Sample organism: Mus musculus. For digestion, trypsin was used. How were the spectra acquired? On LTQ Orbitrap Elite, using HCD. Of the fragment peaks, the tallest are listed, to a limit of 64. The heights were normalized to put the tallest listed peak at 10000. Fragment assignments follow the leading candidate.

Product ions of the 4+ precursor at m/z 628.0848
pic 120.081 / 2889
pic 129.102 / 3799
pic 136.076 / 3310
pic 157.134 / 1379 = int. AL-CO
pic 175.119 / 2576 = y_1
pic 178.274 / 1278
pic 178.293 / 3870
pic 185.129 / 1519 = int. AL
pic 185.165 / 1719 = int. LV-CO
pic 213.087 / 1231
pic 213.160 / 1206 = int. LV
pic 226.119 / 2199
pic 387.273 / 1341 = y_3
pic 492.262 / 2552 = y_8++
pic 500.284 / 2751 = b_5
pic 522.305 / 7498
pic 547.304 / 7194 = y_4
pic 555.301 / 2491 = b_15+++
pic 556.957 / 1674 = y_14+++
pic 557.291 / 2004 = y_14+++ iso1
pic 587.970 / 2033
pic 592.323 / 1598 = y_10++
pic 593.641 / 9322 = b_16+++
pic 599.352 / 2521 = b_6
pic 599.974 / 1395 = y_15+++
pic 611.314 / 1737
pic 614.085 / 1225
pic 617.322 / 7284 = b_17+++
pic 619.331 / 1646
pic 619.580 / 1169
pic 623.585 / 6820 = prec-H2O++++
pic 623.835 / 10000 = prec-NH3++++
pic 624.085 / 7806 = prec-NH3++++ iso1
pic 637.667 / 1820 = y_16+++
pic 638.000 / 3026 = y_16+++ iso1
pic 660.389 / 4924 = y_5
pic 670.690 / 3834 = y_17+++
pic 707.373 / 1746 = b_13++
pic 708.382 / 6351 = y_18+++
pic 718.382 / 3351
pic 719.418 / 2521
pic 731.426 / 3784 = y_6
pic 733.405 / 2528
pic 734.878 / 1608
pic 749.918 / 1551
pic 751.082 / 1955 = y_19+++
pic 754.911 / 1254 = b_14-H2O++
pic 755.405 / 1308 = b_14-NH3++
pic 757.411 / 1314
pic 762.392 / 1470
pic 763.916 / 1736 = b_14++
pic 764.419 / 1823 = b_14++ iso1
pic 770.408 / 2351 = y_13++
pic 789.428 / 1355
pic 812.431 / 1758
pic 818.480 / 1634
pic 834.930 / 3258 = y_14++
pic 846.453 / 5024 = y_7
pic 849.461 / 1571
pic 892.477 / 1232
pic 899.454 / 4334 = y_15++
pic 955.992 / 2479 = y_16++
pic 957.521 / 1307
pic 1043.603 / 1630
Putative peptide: GSNKLVIEEAERSIHDALC[Carbamidomethyl]VIR [0.99]
Elemental formula: C106H181N33O35S; Calculated mass: 2508.3119 Da; Matched intensity: 68%; Backbone bonds with an ion: 16 of 21; Source protein: T-complex protein 1 subunit delta (Cct4, P80315); Location: 392-413; Protein's organism: Mus musculus; Order not shown by the fragments: G1-N3, A10-R12, V20-I21